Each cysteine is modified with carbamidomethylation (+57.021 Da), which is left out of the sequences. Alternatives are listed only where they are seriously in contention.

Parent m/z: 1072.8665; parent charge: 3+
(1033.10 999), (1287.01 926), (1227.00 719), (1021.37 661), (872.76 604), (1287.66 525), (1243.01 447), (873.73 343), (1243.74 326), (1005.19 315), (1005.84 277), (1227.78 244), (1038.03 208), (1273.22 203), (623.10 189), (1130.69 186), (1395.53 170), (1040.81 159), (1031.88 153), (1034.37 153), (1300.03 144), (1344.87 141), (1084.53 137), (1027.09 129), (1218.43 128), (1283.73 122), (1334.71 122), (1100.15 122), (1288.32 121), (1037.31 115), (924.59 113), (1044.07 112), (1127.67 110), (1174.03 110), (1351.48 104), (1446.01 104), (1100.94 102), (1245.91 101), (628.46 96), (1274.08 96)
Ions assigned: no ion series assigned
Leading candidate: no confident match
Observed mass: 3215.578 Da

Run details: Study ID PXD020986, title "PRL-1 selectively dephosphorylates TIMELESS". Origin (species): Drosophila melanogaster. S2 cells transfected with kinases, tagged TIM/PER and PRL-1 or PRL-1 dsRNA; copper induction, MG132 and cycloheximide; immunoprecipitation, SDS-PAGE band excision, in-gel digestion; LTQ Orbitrap Elite phosphosite identification (Proteome Discoverer msf results). Digested with trypsin. Spectra from LTQ Orbitrap Elite, fragmentation method CID. Fragment m/z values are accurate only to about 0.5.